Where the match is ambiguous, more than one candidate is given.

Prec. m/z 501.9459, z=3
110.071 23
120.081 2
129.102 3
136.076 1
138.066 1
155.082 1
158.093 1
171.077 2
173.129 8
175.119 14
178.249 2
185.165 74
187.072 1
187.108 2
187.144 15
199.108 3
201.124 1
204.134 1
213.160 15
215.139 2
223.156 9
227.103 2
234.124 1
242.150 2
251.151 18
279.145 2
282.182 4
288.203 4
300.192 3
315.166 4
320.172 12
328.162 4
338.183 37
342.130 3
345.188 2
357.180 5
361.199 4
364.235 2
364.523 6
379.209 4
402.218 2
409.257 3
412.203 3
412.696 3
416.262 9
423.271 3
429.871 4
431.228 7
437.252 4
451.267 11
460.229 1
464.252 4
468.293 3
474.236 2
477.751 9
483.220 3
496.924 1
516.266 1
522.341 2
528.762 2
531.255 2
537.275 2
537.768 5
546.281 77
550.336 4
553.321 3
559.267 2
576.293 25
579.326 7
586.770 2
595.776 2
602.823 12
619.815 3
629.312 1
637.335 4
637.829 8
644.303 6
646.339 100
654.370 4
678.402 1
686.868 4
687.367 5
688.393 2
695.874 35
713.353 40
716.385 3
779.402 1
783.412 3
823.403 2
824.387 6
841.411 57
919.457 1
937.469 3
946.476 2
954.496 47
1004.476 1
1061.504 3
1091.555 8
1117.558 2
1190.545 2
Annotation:
y1 +R	175.119
y2 +I	288.203
y3 +Q	416.262
y4 +C(cam)	576.293
y5 +H	713.353
y5++	357.180
y6 +Q	841.411
y7 +L	954.496
y7++	477.751
y8 +H	1091.555
y8++	546.281
y9++ +L	602.823
y9+++	402.218
y10++ +S	646.339
y10+++	431.228
y11++ +V	695.874
y11+++	464.252
b2 +LV	213.160
b3 +S	300.192
b5 +LH	550.336
y1-NH3	158.093
y4-NH3	559.267
y6-NH3	824.387
y6-NH3++	412.696
y7-NH3	937.469
y8-NH3++	537.768
y10-H2O++	637.335
y10-NH3++	637.829
y11-H2O++	686.868
y11-NH3++	687.367
b3-H2O	282.182
a2	185.165
a5	522.341
int SL-CO	173.129
int VS	187.108
int SL	201.124
int LH-CO	223.156
int LQ	242.150
int LH	251.151
int SLH-H2O	320.172
int SLH	338.183
int LHL	364.235
int HLQ	379.209
int VSLH	437.252
int SLHL	451.267
int HLQH	516.266
H immonium	110.071
Call: LVSLHLQHC(cam)QIR
P(correct): 99%
Mods: carbamidomethylation on C9
Precursor error: +1.2 ppm
Share of listed intensity explained: 83%
Protein match: Chondroadherin (CHAD, O15335)
Protein's organism: Homo sapiens
Peptide ends: one end was not made by the enzyme
Order taken from the database: none

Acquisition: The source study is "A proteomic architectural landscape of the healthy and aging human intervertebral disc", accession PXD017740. The origin of the sample is Homo sapiens. Recorded for this sample: material: intervertebral disc; extract: 4M guanidine hydrochloride extract, tryptic peptides; fraction: high pH reversed-phase fraction 2. Enzyme used for proteolysis: trypsin. The peptide ions were fragmented by HCD; the mass spectrometer was Orbitrap Fusion Lumos.